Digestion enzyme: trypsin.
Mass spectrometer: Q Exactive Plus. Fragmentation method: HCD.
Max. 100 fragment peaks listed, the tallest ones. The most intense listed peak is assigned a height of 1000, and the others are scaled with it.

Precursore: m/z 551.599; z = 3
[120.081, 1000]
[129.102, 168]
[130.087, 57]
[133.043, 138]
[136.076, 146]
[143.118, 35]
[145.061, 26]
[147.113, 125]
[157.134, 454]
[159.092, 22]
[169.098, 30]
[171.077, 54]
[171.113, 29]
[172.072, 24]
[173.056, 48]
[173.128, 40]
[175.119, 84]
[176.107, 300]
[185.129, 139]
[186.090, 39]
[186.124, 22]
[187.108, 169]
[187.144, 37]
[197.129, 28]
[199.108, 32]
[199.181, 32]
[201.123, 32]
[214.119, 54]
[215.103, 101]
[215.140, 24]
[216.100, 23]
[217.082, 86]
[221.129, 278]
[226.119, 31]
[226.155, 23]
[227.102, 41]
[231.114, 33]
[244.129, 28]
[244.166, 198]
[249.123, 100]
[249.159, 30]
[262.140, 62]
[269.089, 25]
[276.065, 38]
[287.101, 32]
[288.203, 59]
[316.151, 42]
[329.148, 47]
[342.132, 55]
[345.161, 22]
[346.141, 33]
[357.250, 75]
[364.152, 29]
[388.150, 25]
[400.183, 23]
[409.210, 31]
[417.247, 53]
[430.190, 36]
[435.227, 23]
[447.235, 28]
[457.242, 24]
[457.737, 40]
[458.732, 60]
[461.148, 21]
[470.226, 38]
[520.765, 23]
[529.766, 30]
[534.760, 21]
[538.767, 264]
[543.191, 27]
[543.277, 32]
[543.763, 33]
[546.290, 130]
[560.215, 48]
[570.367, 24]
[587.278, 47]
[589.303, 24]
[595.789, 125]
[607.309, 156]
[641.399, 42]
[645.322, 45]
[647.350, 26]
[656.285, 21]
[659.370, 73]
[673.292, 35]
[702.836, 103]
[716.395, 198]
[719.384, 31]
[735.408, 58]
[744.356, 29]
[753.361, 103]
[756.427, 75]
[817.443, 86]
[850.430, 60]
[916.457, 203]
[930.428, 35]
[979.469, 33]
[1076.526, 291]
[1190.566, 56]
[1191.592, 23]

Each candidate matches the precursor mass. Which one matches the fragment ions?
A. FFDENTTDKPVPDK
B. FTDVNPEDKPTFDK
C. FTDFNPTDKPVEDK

B: FTDVNPEDKPTFDK.

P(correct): 0.99
Peak assignments: 120.081 imm(F), 129.102 y1-H2O+, 130.087 y1-NH3+, 147.113 y1+, 171.113 int(PT-CO), 186.124 int(VN-CO), 187.108 int(DV-CO), 199.108 int(PT), 214.119 int(VN), 215.103 int(DV), 217.082 int(TD), 221.129 a2+, 226.155 int(KP), 227.102 int(PE), 231.114 b2-H2O+, 244.129 y2-H2O+, 249.123 b2+, 262.140 y2+, 316.151 int(TDV), 329.148 int(DVN), 342.132 int(PED), 346.141 b3-H2O+, 364.152 b3+, 409.210 y3+, 430.190 int(TDVN), 470.226 int(PEDK), 529.766 y9-H2O++, 538.767 y9++, 587.278 y10-NH3++, 589.303 y5-H2O+, 595.789 y10++, 607.309 y5+, 645.322 y11++, 702.836 y12++, 735.408 y6+, 744.356 y13-H2O++, 753.361 y13++, 850.430 y7+, 979.469 y8+, 1076.526 y9+, 1190.566 y10+